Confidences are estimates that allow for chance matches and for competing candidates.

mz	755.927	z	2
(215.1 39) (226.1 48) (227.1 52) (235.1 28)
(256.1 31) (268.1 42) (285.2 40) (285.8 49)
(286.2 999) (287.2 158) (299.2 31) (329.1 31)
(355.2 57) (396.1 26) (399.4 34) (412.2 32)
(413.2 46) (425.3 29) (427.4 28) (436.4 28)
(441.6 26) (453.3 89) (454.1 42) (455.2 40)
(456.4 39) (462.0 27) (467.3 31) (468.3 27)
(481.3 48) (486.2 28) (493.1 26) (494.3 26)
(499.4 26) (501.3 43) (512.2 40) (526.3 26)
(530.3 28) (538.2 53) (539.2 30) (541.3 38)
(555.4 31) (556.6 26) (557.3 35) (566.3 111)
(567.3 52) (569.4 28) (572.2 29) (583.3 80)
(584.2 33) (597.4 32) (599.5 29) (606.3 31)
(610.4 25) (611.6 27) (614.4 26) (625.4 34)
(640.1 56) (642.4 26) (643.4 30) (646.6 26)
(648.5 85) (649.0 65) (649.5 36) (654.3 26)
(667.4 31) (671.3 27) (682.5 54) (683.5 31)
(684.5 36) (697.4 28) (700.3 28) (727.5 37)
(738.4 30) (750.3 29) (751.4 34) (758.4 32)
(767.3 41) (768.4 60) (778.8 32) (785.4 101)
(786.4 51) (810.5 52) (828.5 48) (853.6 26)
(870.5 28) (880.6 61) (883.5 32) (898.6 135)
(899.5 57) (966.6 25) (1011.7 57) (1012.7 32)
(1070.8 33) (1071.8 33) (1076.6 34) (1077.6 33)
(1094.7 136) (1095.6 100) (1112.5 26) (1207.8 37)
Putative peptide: QGVQGISDIITIPGL (confident)
Modifications: none | Chemical formula: C67H115N17O22 | Bond coverage: 8 of 14 | Source protein: Cell division protein FtsZ homolog 1, chloroplastic (FTSZ1, Q42545) | Location: 254-268 | Observed mass: 1509.839 Da | Peptide ends: one end was not made by the enzyme | Stretches of unproven order: Q1-V3, G5-I6, S7-D8, P13-L15
What each peak is: y3 +PGL at 286.2, y4 +I at 399.4, b3 +QGV at 285.2, b4 +Q at 413.2, b6 +GI at 583.3, b8 +SD at 785.4, b9 +I at 898.6, b10 +I at 1011.7, b11 +T at 1112.5, b5-NH3 at 453.3, b6-NH3 at 566.3, b8-H2O at 767.3, b8-NH3 at 768.4, b11-H2O at 1094.7, b12-H2O at 1207.8, a6 at 555.4, b6-NH3 isotope at 567.3, b6 isotope at 584.2, b8 isotope at 786.4, b9 isotope at 899.5, b10 isotope at 1012.7

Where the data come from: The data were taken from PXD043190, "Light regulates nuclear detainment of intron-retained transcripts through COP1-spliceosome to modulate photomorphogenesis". The biological source of the sample is Arabidopsis thaliana. The sample: genotype: DCS4 overexpression (Flag tag); treatment: immunoprecipitation bait DCS4 (Flag tag). Cleaved with trypsin. Instrument: Orbitrap Fusion, HCD. Fragment tolerance: 0.5 m/z.